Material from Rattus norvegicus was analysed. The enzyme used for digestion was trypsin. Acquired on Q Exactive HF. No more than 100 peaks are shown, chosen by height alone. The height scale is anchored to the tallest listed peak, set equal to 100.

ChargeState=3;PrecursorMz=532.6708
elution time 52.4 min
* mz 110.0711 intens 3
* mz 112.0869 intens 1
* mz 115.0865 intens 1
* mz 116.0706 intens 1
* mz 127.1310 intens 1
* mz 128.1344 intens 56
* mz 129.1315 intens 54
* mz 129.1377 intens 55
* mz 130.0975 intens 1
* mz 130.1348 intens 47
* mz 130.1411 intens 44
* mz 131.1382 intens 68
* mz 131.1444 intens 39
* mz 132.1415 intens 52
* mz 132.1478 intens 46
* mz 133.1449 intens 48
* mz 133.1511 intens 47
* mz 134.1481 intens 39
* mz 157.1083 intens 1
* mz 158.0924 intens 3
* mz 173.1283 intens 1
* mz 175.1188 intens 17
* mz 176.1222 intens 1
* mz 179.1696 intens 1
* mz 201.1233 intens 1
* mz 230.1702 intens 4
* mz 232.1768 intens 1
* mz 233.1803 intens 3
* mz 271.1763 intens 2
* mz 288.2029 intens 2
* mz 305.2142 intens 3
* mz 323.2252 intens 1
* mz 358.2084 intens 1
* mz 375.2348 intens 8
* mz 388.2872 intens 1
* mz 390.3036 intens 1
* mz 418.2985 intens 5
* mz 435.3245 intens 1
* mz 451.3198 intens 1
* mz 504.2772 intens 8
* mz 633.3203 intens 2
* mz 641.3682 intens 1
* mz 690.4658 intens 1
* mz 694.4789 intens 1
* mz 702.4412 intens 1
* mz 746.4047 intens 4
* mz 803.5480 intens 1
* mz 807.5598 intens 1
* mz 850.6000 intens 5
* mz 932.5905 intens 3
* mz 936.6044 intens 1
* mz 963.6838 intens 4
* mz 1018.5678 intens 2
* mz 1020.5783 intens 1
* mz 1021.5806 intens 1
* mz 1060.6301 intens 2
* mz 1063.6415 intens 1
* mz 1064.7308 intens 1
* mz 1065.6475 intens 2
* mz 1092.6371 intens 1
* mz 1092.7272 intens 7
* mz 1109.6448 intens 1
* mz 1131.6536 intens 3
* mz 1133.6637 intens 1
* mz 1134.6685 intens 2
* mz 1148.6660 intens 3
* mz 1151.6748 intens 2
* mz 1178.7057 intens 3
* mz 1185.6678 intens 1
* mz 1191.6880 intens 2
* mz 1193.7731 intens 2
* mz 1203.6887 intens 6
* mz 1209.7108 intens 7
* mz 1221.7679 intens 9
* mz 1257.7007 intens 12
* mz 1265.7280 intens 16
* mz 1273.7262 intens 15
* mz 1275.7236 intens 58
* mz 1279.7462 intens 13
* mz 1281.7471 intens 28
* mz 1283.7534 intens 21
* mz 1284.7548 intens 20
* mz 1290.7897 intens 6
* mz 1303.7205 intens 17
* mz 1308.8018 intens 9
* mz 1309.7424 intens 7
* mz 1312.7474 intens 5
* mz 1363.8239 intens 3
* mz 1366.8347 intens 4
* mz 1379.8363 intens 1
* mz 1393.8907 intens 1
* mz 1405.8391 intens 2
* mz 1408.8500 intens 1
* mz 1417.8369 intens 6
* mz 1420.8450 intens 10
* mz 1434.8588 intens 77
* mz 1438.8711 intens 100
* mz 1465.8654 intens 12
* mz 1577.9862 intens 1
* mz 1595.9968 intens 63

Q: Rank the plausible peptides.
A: [TMTpro]-LK[TMTpro]LEESLR
Certainty: very strong
Also possible: none

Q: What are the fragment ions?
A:
- 175.1188: y1
- 288.2029: y2
- 375.2348: y3
- 504.2772: y4
- 633.3203: y5
- 746.4047: y6
- 1178.7057: y7
- 418.2985: b1
- 850.6000: b2
- 963.6838: b3
- 1092.7272: b4
- 1221.7679: b5
- 1308.8018: b6
- 157.1083: y1-H2O
- 158.0924: y1-NH3
- 271.1763: y2-NH3
- 358.2084: y3-NH3
- 1290.7897: b6-H2O
- 702.4412: b7-H2O 2+
- 390.3036: a1
- 1064.7308: a4
- 1193.7731: a5
- 1595.9968: precursor
- 112.0869: R-NH3 immonium
- 305.2142: tag ion
- 127.1310: reporter ion
- 128.1344: reporter ion
- 129.1315: reporter ion
- 129.1377: reporter ion
- 130.1348: reporter ion
- 130.1411: reporter ion
- 131.1382: reporter ion
- 131.1444: reporter ion
- 132.1415: reporter ion
- 132.1478: reporter ion
- 133.1449: reporter ion
- 133.1511: reporter ion
- 134.1481: reporter ion
- 176.1222: y1 13C

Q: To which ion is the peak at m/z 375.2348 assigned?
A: For m/z 375.2348, the assignment is y3: the last 3 residues (SLR), charge 1+.

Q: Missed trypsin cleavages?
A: 1 in total, after K2.